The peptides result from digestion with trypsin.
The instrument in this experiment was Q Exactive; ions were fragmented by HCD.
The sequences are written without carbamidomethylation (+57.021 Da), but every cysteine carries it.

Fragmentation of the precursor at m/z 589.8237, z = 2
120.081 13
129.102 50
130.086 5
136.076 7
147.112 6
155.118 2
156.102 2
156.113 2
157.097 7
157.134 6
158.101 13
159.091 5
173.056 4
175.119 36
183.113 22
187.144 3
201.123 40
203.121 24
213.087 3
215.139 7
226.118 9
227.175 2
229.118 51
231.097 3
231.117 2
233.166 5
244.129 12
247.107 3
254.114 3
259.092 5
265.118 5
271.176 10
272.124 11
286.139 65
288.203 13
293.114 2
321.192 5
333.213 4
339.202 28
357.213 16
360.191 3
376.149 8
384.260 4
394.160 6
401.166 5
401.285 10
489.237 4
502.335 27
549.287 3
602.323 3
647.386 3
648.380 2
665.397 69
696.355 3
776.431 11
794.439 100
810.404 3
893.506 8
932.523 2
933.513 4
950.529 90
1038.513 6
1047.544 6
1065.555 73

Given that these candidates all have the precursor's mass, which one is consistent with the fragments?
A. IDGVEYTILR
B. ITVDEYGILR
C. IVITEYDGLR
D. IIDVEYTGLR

A
Looking at matched b and y ions, we get 11 for A, 5 for B, 3 for C and 4 for D.

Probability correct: 0.99
Peaks accounted for:
internal GV-CO	129.102
immonium Y	136.076
internal GV	157.097
internal DG	173.056
y(1)	175.119
internal TI-CO	187.144
a(2)	201.123
internal TI	215.139
internal IL	227.175
b(2)	229.118
internal YT-H2O	247.107
internal YT	265.118
y(2)-NH3	271.176
internal DGV	272.124
b(3)	286.139
y(2)	288.203
internal EY	293.114
internal EYT-H2O	376.149
y(3)-NH3	384.260
internal EYT	394.160
internal DGVE	401.166
y(3)	401.285
y(4)	502.335
y(5)-H2O	647.386
y(5)	665.397
y(6)-H2O	776.431
y(6)	794.439
y(7)	893.506
y(8)-H2O	932.523
y(8)	950.529
y(9)-H2O	1047.544
y(9)	1065.555